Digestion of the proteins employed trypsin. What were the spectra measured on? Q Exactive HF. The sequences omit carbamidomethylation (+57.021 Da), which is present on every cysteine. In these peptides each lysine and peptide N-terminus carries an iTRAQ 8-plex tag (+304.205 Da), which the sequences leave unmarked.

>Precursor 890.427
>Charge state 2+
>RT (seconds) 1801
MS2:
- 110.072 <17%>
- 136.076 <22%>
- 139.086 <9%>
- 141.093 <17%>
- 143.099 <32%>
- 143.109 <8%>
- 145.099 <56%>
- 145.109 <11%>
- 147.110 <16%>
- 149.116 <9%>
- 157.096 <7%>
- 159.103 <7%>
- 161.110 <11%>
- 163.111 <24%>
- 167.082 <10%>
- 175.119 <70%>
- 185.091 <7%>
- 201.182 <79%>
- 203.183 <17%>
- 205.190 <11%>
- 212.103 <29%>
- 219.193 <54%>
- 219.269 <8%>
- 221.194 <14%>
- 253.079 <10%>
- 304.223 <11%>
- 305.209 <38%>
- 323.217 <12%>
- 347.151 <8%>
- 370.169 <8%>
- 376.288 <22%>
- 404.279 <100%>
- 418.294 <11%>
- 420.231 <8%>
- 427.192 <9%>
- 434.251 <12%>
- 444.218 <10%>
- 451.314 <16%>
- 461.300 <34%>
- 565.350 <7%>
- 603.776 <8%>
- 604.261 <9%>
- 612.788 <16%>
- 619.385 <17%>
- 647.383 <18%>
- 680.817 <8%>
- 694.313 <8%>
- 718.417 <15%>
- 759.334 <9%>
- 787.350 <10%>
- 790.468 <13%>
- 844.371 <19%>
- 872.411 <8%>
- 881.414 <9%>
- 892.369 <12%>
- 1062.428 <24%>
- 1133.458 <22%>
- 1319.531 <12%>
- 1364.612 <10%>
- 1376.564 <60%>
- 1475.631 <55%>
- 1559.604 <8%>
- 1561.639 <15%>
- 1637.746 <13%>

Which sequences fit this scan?
VGWAGDGQTCGPDR (high, 99%)

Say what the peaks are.
y1 = 175.119, intact tag = 305.209, y3-NH3 = 370.169, a1 = 376.288, b1 = 404.279, y4-NH3 = 427.192, y4 = 444.218, b2 = 461.300, a3 = 619.385, b3 = 647.383, b4 = 718.417, prec-H2O^2 = 881.414, y10 = 1062.428, y11 = 1133.458, y12 = 1319.531, y13 = 1376.564

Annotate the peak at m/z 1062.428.
m/z: 1062.428 | Ion: y10 | Description: the last 10 residues (GDGQTCGPDR), charge 1+